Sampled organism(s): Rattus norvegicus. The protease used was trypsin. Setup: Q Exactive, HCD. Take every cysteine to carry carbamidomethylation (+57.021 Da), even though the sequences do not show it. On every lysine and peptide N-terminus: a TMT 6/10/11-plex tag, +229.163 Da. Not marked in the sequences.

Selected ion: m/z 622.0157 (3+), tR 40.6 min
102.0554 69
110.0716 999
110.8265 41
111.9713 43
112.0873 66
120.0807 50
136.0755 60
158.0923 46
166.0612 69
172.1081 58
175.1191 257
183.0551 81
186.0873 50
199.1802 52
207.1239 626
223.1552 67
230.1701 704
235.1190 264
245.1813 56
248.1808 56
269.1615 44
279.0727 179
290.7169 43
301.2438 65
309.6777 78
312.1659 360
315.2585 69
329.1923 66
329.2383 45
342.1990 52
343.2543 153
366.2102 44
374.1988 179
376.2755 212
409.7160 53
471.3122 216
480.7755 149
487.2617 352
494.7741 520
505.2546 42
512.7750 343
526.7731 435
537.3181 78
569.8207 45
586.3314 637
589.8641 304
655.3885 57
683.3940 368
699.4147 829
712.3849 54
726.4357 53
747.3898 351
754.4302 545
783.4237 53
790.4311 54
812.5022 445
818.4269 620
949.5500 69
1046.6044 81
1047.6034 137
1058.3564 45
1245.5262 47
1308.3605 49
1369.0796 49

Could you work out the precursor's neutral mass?
The calculation (m/z − 1.00728) × 3 returns 1863.025 Da.

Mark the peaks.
{"175.1191": "y1 +R", "329.1923": "y3 +PG", "487.2617": "y5 +GT", "586.3314": "y6 +V", "699.4147": "y7 +I", "812.5022": "y8 +I", "949.5500": "y9 +H", "1046.6044": "y10 +P", "343.2543": "b1 +L", "471.3122": "b2 +Q", "747.3898": "b4 +M[Oxidation]E", "818.4269": "b5 +A", "526.7731": "b7²⁺ +PH", "158.0923": "y1-NH3", "312.1659": "y3-NH3", "683.3940": "b4-CH4SO", "754.4302": "b5-CH4SO", "315.2585": "a1", "790.4311": "a5", "207.1239": "int PH-CO", "235.1190": "int PH", "102.0554": "immonium E", "110.0716": "immonium H", "112.0873": "immonium R-NH3", "230.1701": "whole tag"}

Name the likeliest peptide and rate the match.
LQM[Oxidation]EAPHIIVGTPGR (very strong)